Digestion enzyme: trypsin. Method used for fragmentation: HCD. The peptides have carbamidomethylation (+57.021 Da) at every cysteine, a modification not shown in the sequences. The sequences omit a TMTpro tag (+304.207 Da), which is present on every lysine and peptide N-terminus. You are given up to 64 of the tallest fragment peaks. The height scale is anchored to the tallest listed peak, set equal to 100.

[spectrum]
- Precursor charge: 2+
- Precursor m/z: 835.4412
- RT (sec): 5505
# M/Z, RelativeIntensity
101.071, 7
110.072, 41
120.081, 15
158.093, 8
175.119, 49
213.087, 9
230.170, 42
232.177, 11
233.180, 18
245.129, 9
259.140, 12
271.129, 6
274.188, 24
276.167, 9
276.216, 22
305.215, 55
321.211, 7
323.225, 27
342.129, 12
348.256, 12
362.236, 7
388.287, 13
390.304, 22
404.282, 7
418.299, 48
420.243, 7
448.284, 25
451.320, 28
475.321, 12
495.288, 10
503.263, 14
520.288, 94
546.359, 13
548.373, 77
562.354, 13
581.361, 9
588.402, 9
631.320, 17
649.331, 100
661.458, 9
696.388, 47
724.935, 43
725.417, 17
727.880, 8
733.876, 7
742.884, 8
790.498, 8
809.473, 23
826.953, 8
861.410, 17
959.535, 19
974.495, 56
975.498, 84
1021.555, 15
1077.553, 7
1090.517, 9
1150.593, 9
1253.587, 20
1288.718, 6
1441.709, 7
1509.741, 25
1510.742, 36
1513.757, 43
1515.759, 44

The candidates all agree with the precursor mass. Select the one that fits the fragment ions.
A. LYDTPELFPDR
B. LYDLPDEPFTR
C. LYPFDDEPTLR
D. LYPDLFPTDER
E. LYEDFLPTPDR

The peptide is LYDLPDEPFTR (B). Matching b and y ions: 5 for A, 12 for B, 3 for C, 3 for D and 3 for E.

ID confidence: secure, 99%
Ion assignments:
120.081 → imm F
158.093 → y1-NH3
175.119 → y1
259.140 → y2-NH3
276.167 → y2
305.215 → cleaved tag
342.129 → internal PDE
390.304 → a1
418.299 → b1
503.263 → y4-NH3
520.288 → y4
581.361 → b2
631.320 → y5-H2O
649.331 → y5
696.388 → b3
809.473 → b4
861.410 → y7
974.495 → y8
1021.555 → b6
1150.593 → b7